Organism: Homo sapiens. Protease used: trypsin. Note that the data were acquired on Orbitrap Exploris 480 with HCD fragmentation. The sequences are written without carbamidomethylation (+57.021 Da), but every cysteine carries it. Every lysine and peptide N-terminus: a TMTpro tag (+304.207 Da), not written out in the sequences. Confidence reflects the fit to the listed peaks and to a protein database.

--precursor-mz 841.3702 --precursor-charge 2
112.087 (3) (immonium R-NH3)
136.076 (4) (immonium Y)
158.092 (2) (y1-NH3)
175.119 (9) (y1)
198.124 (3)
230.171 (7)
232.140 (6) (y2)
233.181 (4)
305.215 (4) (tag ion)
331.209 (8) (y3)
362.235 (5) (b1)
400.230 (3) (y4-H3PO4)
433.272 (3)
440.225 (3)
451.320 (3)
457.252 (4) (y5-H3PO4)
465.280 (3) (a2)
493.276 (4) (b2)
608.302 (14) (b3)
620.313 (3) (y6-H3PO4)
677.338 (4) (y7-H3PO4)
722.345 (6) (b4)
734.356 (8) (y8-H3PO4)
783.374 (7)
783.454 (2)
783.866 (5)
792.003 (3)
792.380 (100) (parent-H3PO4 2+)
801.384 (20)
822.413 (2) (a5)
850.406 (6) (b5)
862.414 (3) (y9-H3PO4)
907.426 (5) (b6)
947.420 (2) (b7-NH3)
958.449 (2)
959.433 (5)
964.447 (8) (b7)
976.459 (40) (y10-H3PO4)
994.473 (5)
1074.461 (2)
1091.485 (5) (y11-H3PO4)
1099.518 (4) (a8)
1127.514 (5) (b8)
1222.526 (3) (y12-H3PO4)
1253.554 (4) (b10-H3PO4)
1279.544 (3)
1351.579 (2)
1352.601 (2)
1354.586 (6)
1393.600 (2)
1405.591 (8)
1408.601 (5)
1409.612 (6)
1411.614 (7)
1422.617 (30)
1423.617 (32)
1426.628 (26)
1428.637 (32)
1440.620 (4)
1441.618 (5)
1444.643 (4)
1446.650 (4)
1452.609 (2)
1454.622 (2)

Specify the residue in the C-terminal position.
R, arginine.

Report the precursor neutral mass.
Neutral mass: 1680.726 Da; formula: (m/z − 1.00728) × 2.

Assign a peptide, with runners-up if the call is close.
GMDNQGGYGS[Phospho]VGR
How sure: 99%

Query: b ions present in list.
b1, b2, b3, b4, b5, b6, b7 and b8.